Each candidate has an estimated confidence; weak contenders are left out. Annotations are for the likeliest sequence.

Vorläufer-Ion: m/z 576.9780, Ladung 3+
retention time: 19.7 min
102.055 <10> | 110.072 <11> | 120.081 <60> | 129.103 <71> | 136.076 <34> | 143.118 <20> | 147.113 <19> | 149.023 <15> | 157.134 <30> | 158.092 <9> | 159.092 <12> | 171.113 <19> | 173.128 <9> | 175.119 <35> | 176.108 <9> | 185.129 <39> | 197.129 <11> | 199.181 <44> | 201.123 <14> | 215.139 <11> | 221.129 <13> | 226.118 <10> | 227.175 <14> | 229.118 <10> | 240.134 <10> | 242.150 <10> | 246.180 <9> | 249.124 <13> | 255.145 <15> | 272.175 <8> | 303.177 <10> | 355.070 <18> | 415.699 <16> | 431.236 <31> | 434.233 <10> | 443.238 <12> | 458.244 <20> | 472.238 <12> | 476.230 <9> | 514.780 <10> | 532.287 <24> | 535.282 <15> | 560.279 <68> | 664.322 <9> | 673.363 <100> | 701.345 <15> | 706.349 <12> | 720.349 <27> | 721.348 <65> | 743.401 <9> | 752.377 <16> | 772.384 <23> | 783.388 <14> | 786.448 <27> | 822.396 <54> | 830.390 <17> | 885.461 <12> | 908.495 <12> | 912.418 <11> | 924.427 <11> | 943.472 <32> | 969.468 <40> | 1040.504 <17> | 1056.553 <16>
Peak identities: 102.055 E immonium, 158.092 y1-NH3, 175.119 y1, 240.134 b2-H2O, 303.177 y2, 415.699 b7 2+, 431.236 y3, 472.238 b8 2+, 560.279 y4, 673.363 y5, 786.448 y6, 830.390 b7, 943.472 b8, 1056.553 b9
Plausible peptides:
1. KEKEEADLLLEQQR (confidence 99%)
PTMs: none | Formula: C73H125N21O27 | Theoretical neutral mass: 1727.9054 Da | Error: +3.9 ppm | Share of listed intensity explained: 28% | Cleavages seen: 7 of 13 | Measured neutral mass: 1727.912 Da

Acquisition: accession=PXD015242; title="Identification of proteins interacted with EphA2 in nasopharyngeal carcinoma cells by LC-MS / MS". Source species: Homo sapiens. Sample details: strain: 5-8F nasopharyngeal carcinoma cell line; material: cell lysate; health: nasopharyngeal carcinoma; extract: anti-EphA2 co-immunoprecipitate, SDS-PAGE in-gel tryptic digest. The digest was prepared with trypsin. The instrument in this experiment was Q Exactive; ions were fragmented by HCD.